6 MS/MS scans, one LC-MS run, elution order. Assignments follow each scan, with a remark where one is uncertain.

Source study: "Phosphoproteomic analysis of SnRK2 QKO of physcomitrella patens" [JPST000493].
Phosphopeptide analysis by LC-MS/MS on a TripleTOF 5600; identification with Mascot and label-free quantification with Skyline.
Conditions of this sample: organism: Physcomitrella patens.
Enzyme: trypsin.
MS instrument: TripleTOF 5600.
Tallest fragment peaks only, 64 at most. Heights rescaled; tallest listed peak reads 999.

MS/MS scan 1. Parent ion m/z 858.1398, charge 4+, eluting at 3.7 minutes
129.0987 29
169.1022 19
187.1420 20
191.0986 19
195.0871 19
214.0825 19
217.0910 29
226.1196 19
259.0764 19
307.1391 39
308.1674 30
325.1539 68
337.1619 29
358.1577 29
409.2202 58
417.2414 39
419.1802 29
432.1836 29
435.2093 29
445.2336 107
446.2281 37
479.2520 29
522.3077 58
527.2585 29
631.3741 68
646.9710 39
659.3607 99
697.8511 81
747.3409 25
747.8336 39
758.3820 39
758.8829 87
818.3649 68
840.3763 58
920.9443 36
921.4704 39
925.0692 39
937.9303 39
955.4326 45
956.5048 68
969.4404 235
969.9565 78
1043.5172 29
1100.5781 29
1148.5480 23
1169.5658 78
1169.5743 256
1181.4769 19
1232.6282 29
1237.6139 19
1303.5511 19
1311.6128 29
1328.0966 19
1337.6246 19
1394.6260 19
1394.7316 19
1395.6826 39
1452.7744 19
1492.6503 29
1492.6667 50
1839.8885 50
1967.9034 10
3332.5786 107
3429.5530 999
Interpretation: TLHGLHPAESGS[+79.9663]PQPGST[+79.9663]PNRELNVM[+15.9949]AEQAK, 0.60; or TLHGLHPAESGS[+79.9663]PQPGS[+79.9663]TPNRELNVM[+15.9949]AEQAK, 0.25
The doubt is over which residue is modified.
Measured neutral mass: 3428.530 Da
Peak annotations, taking the likeliest candidate: 969.4404 y(17)^2+, 659.3607 b(6), 697.8511 b(14)-98^2+, 1169.5658 b(12)-98, 956.5048 b(9), 409.2202 b(4), 522.3077 b(5), 840.3763 y(14)-17^2+, 1839.8885 y(17)-98, 758.3820 y(13)^2+, 1043.5172 b(10), 1492.6503 b(14), 1148.5480 y(10), 187.1420 a(2)

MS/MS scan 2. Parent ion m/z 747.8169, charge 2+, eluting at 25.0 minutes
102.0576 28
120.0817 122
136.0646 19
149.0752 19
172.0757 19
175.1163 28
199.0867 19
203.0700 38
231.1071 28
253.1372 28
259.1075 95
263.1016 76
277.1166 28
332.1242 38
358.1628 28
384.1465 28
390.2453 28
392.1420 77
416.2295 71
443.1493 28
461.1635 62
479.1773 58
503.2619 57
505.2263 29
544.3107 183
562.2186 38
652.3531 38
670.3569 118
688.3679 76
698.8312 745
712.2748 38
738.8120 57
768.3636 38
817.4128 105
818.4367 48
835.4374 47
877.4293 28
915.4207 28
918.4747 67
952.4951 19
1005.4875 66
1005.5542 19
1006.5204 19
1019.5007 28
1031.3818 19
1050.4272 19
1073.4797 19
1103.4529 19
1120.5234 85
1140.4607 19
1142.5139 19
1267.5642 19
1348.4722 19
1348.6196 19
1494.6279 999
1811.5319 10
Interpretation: [+42.0106]-SFDST[+79.9663]FGSPGSRK, 0.75; or [+42.0106]-SFDS[+79.9663]TFGSPGSRK, 0.20
The doubt is over which residue is modified.
Measured neutral mass: 1493.619 Da
Peak annotations, taking the likeliest candidate: 698.8312 precursor-98^2+, 544.3107 y(5), 120.0817 imm F, 670.3569 y(7)-18, 259.1075 b(2)-18, 1120.5234 y(11)-98, 392.1420 b(3), 263.1016 int(FD), 688.3679 y(7), 918.4747 y(9)-98, 461.1635 b(4)-18, 479.1773 b(4), 503.2619 y(10)-98^2+, 738.8120 precursor-18^2+, 835.4374 y(8), 562.2186 b(5)-98, 277.1166 b(2), 390.2453 y(3)

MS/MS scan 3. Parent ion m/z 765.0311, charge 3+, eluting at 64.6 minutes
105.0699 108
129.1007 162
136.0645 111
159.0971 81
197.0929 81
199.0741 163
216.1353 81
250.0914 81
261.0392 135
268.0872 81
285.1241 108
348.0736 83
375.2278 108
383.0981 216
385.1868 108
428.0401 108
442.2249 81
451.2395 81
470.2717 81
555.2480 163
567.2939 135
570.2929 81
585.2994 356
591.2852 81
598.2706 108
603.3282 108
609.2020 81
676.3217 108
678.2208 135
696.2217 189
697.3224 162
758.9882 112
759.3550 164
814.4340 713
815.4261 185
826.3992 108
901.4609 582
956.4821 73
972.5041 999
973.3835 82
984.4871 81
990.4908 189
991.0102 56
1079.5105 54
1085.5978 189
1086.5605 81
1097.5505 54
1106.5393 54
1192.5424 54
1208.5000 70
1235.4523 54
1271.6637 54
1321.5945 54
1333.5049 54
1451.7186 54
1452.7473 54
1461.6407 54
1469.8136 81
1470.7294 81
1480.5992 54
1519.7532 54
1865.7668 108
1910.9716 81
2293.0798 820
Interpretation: SQS[+79.9663]PESKPTWLASPNVEDLK, 0.85; or S[+79.9663]QSPESKPTWLASPNVEDLK, 0.15
The doubt is over which residue is modified.
Molecular formula: C97H154N25O37P | Measured neutral mass: 2292.071 Da
Peak annotations, taking the likeliest candidate: 972.5041 y(9), 2293.0798 precursor, 814.4340 y(7), 901.4609 y(8), 383.0981 b(3), 696.2217 b(6), 990.4908 y(18)-98^2+, 1085.5978 y(10), 759.3550 precursor-17^3+, 199.0741 b(2)-17, 678.2208 b(6)-18, 285.1241 b(3)-98, 375.2278 y(3), 385.1868 int(PTW), 603.3282 y(5), 216.1353 int(SK), 442.2249 y(8)-18^2+, 451.2395 y(8)^2+, 609.2020 b(5), 1910.9716 y(17), 1208.5000 b(10), 1271.6637 y(11), 1321.5945 b(11), 1452.7473 y(13)-17, 1461.6407 b(13)-18

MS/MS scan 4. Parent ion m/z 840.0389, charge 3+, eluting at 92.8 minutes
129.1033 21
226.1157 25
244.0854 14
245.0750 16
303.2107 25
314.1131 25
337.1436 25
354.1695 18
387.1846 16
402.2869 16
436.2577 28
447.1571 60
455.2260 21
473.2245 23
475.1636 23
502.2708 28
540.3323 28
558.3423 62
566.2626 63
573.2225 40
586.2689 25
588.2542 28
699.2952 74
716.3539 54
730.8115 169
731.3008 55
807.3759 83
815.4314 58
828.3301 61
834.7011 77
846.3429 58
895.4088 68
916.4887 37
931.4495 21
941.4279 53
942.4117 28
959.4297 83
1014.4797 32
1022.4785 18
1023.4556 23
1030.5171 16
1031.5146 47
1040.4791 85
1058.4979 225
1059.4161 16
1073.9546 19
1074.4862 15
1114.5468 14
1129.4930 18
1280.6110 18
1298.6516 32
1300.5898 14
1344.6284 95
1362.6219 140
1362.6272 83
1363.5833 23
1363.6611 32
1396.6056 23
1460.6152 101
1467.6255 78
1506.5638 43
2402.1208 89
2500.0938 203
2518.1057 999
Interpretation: ENKTEDEIVPSM[+15.9949]DTQES[+79.9663]SVKR, 0.50; or ENKTEDEIVPSM[+15.9949]DTQESS[+79.9663]VKR, 0.45
The doubt is over which residue is modified.
Measured neutral mass: 2517.095 Da
Peak annotations, taking the likeliest candidate: 2518.1057 precursor, 1058.4979 b(9), 730.8115 y(12)^2+, 1460.6152 y(12), 1040.4791 b(9)-18, 1362.6272 y(12)-98, 807.3759 precursor-98^3+, 959.4297 b(8), 699.2952 b(6)-18, 895.4088 y(7)-18, 558.3423 y(5)-98, 828.3301 b(7)-18, 447.1571 int(PSM[+15.9949]D), 815.4314 y(7)-98, 846.3429 b(7), 941.4279 b(8)-18, 1031.5146 y(9)-98, 916.4887 y(8)-98, 1014.4797 y(8), 942.4117 b(8)-17, 303.2107 y(2), 1023.4556 y(17)^2+, 455.2260 b(4)-18, 1073.9546 y(18)^2+, 1129.4930 y(9), 402.2869 y(3)

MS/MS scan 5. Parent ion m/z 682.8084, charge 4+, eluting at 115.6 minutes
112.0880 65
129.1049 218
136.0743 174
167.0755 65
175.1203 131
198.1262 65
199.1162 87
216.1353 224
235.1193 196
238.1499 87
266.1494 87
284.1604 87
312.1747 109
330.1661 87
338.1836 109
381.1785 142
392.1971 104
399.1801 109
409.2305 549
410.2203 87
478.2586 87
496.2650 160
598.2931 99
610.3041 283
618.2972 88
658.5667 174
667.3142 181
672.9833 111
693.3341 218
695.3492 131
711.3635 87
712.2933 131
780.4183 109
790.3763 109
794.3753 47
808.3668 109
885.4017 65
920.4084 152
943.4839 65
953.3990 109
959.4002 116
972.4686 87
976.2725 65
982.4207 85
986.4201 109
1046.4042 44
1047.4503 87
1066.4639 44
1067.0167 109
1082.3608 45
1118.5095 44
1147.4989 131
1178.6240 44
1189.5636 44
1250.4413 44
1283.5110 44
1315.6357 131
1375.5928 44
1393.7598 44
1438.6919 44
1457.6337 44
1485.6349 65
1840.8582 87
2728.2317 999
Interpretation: SKS[+79.9663]TLDLPTRPNEYSSDM[+15.9949]NSPHR, 0.65; or SKST[+79.9663]LDLPTRPNEYSSDM[+15.9949]NSPHR, 0.25; or S[+79.9663]KSTLDLPTRPNEYSSDM[+15.9949]NSPHR, 0.10
The doubt is over which residue is modified.
Measured neutral mass: 2727.204 Da
Peak annotations, taking the likeliest candidate: 409.2305 y(3), 610.3041 y(5), 216.1353 b(2), 136.0743 imm Y, 496.2650 y(4), 920.4084 b(16)-17^2+, 175.1203 y(1), 695.3492 int(PTRPNE), 712.2933 b(6), 959.4002 y(8), 672.9833 y(17)^3+, 312.1747 y(2), 808.3668 y(7)-64, 986.4201 b(17)^2+, 392.1971 y(3)-17, 330.1661 int(TLD), 478.2586 y(4)-18, 711.3635 b(13)-98^2+, 885.4017 b(15)^2+, 112.0880 imm R-17, 198.1262 b(2)-18, 1485.6349 y(13)-64, 1066.4639 y(18)^2+

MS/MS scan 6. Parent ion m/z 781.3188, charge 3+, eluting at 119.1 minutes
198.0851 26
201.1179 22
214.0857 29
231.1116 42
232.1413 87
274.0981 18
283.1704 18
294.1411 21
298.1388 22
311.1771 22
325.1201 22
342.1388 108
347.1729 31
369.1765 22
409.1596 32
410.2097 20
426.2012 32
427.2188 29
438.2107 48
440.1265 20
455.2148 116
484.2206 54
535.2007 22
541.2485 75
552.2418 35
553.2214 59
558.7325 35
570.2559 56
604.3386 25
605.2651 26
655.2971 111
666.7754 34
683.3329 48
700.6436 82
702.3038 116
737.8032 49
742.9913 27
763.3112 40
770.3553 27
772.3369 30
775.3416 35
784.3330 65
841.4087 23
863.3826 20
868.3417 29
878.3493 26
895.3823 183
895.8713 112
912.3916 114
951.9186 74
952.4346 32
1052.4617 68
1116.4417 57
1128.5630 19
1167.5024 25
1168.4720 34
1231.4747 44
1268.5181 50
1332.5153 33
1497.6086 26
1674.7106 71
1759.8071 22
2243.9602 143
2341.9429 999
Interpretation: SGS[+79.9663]QLDLSAATDGM[+15.9949]QENGHDGR, 0.60; or S[+79.9663]GSQLDLSAATDGM[+15.9949]QENGHDGR, 0.40
The doubt is over which residue is modified.
Measured neutral mass: 2340.935 Da
Peak annotations, taking the likeliest candidate: 2341.9429 precursor, 895.3823 y(17)^2+, 912.3916 y(8), 655.2971 y(6), 342.1388 b(4)-98, 232.1413 y(2), 541.2485 y(5), 951.9186 y(18)^2+, 1674.7106 y(16), 784.3330 y(7), 1116.4417 y(10), 570.2559 b(6)-98, 484.2206 y(4), 1268.5181 y(12)-64, 737.8032 y(14)^2+, 683.3329 b(7)-98, 1231.4747 y(11), 763.3112 b(7)-18, 558.7325 y(10)^2+, 666.7754 y(12)^2+, 1332.5153 y(12), 347.1729 y(3), 214.0857 b(3)-98, 868.3417 b(8), 770.3553 b(8)-98, 841.4087 b(9)-98, 535.2007 b(5)-18, 440.1265 b(4)